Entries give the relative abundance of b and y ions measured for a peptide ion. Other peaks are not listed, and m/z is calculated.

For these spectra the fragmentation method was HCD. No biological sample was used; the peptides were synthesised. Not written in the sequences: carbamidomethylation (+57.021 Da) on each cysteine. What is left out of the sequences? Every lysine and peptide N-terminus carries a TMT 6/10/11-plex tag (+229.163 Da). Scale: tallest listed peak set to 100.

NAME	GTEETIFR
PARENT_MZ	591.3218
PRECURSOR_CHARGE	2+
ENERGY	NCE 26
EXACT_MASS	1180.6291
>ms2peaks
175.119 | 98 (y1)
287.192 | 9 (b1)
322.187 | 10 (y2)
388.239 | 7 (b2)
517.282 | 39 (b3)
536.319 | 63 (y4)
646.325 | 66 (b4)
665.362 | 30 (y5)
747.372 | 61 (b5)
794.404 | 9 (y6)
860.456 | 100 (b6)
895.452 | 12 (y7)
1007.525 | 78 (b7)
//

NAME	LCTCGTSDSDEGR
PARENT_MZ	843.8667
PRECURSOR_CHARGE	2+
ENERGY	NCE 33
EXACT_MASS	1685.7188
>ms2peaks
175.119 | 15 (y1)
232.140 | 44 (y2)
343.254 | 34 (b1)
361.183 | 100 (y3)
503.285 | 23 (b2)
563.242 | 75 (y5)
604.333 | 10 (b3)
678.269 | 5 (y6)
764.363 | 14 (b4)
765.301 | 6 (y7)
821.385 | 10 (b5)
922.432 | 11 (b6)
923.370 | 9 (y9)
1009.464 | 5 (b7)
1083.401 | 9 (y10)
1124.491 | 46 (b8)
1184.448 | 13 (y11)
1326.550 | 44 (b10)
1344.479 | 25 (y12)
1455.593 | 12 (b11)
//

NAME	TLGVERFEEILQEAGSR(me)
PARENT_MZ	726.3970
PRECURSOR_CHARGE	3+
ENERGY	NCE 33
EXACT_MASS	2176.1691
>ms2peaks
189.135 | 45 (y1)
331.218 | 19 (b1)
333.188 | 12 (y3)
387.709 | 8 (y7++)
404.225 | 76 (y4)
443.271 | 43 (b6++)
501.323 | 12 (b3)
533.268 | 23 (y5)
581.327 | 46 (b8++)
600.392 | 13 (b4)
645.848 | 65 (b9++)
661.326 | 43 (y6)
702.390 | 68 (b10++)
724.878 | 63 (y12++)
729.434 | 32 (b5)
758.932 | 50 (b11++)
774.410 | 48 (y7)
822.962 | 38 (b12++)
867.444 | 27 (y15++)
887.495 | 100 (y8)
923.001 | 31 (b14++)
923.987 | 43 (y16++)
951.512 | 22 (b15++)
995.028 | 31 (b16++)
1016.537 | 30 (y9)
1292.648 | 21 (y11)
//

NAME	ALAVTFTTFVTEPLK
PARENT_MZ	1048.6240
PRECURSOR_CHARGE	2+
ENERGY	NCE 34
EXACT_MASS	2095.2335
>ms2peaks
301.207 | 25 (b1)
376.276 | 35 (y1)
414.291 | 28 (b2)
485.328 | 54 (b3)
489.360 | 2 (y2)
582.347 | 2 (y8++)
584.397 | 48 (b4)
586.413 | 100 (y3)
685.445 | 27 (b5)
715.455 | 15 (y4)
816.503 | 28 (y5)
832.513 | 14 (b6)
915.571 | 16 (y6)
933.561 | 16 (b7)
1034.608 | 9 (b8)
1062.640 | 12 (y7)
1163.687 | 21 (y8)
1181.677 | 7 (b9)
1264.735 | 14 (y9)
1280.745 | 15 (b10)
1381.793 | 5 (b11)
1411.803 | 9 (y10)
1510.835 | 7 (b12)
1512.851 | 12 (y11)
1611.920 | 5 (y12)
1682.957 | 3 (y13)
//

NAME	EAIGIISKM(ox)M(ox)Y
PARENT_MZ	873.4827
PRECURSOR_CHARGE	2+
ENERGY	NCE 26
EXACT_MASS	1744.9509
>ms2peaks
359.213 | 52 (b1)
430.250 | 55 (b2)
476.152 | 7 (y3)
543.334 | 100 (b3)
600.355 | 36 (b4)
635.910 | 38 (b8++)
709.428 | 25 (b9++)
713.440 | 70 (b5)
782.946 | 30 (b10++)
826.524 | 73 (b6)
913.556 | 15 (b7)
920.442 | 40 (y5)
1033.526 | 33 (y6)
1146.610 | 8 (y7)
1203.631 | 44 (y8)
1270.813 | 6 (b8)
1316.716 | 11 (y9)
1387.753 | 16 (y10)
//

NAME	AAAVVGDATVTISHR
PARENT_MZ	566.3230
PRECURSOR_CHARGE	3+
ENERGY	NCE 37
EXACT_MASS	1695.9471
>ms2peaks
175.119 | 17 (y1)
301.207 | 4 (b1)
307.174 | 3 (y5++)
312.178 | 4 (y2)
356.709 | 1 (y6++)
372.244 | 7 (b2)
399.210 | 18 (y3)
443.282 | 45 (b3)
512.294 | 15 (y4)
542.350 | 100 (b4)
613.342 | 55 (y5)
641.418 | 22 (b5)
698.440 | 8 (b6)
712.410 | 26 (y6)
813.467 | 46 (b7)
884.504 | 17 (b8)
985.552 | 5 (b9)
999.522 | 4 (y9)
1056.543 | 12 (y10)
1155.612 | 2 (y11)
//

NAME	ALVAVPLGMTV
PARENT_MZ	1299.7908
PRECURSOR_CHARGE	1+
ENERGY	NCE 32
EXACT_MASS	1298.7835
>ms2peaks
301.207 | 10 (b1)
414.291 | 18 (b2)
513.360 | 34 (b3)
584.397 | 100 (b4)
617.333 | 14 (y6)
683.465 | 79 (b5)
716.401 | 2 (y7)
780.518 | 1 (b6)
893.602 | 4 (b7)
950.624 | 3 (b8)
1081.664 | 2 (b9)
//